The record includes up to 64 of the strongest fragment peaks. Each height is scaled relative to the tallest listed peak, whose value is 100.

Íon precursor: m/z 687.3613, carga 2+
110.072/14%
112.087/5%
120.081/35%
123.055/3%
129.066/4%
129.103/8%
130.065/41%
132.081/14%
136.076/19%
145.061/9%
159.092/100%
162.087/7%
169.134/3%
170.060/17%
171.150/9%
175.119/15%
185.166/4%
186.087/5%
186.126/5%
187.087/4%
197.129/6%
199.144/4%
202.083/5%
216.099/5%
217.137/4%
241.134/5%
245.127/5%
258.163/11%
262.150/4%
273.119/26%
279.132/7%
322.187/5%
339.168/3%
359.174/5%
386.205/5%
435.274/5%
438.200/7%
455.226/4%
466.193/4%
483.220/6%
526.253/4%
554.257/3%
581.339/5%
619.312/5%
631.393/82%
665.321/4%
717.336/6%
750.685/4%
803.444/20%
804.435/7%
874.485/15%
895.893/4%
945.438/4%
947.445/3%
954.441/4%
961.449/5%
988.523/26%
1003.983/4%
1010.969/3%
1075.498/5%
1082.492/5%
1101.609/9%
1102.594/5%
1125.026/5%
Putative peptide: SGQLNAGDPVLFR
Conf.: 99%
Also possible: none close
Modifications: none | Formula: C60H96N18O19 | Monoisotopic mass: 1372.7099 Da | Mass error: -1.4 ppm | Bonds covered: 9 of 12 | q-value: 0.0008 | Observed mass: 1372.708 Da
Assignments: 112.087 -> Imm-R-NH3, 120.081 -> Imm-F, 145.061 -> b2, 175.119 -> y1, 245.127 -> a3, 273.119 -> b3, 322.187 -> y2, 386.205 -> b4, 435.274 -> y3, 483.220 -> b5-NH3, 554.257 -> b6-NH3, 631.393 -> y5, 803.444 -> y7, 874.485 -> y8, 988.523 -> y9, 1101.609 -> y10

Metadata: Digested with trypsin. Measured on Q Exactive (HCD).